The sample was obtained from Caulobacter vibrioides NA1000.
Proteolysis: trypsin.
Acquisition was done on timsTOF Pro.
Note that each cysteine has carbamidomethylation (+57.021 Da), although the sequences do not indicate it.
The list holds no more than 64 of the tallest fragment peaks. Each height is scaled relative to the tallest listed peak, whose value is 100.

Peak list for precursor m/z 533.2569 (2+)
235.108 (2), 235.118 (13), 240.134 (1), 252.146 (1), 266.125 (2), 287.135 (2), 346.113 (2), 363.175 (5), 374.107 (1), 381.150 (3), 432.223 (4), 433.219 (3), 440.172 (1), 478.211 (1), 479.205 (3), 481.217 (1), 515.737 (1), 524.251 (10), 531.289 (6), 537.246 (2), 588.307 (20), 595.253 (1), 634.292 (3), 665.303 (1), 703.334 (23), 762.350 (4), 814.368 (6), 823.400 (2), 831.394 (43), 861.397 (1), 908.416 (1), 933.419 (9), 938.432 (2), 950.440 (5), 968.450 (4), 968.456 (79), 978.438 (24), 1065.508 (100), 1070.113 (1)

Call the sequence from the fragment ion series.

At charge 2+, a precursor m/z of 533.2569 gives a neutral mass of 1064.499 Da.

y ladder, starting at 19.018 for water plus a proton, read from the C-terminus:
y? 432.223: +413.205 = an unread stretch
y? 531.289: +99.066 = V
y? 588.307: +57.018 = G
y? 703.334: +115.027 = D
y? 831.394: +128.060 = Q
y? 968.456: +137.062 = H
From the last y ion up to MH+: 97.05 = P

b-ion series, N-terminus onward, starting at 1.007 (a proton):
b2 235.118: +234.111 = a gap that fits A + Y, or F + S, or H + P (order open)
b3 363.175: +128.057 = Q
b4 478.211: +115.036 = D
b6 634.292: +156.081 = a gap that fits G + V (order open)
b? 762.350: +128.058 = a gap that fits Q, or A + G (order open)
Beyond the last b ion, up to the whole peptide (MH+, less water): 285.15 = a gap that fits E + R, or V + W (order open)

These steps get as far as PHQDGV(128.058 Da)(285.15 Da), leaving the gaps open.

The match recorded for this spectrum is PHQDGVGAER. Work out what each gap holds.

- GA: calculated 128.059, observed 128.058
- ER: calculated 285.144, observed 285.15
Peptide mass: 1064.500 Da (calculated).

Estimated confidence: near certain
Annotation: 235.118 b2 | 266.125 internal HQ | 287.135 y2-NH3 | 363.175 b3 | 381.150 internal HQD | 432.223 y4 | 478.211 b4 | 524.251 parent-H2O++ | 531.289 y5 | 588.307 y6 | 634.292 b6 | 703.334 y7 | 762.350 b8 | 814.368 y8-NH3 | 831.394 y8 | 950.440 y9-H2O | 968.456 y9 | 1065.508 parent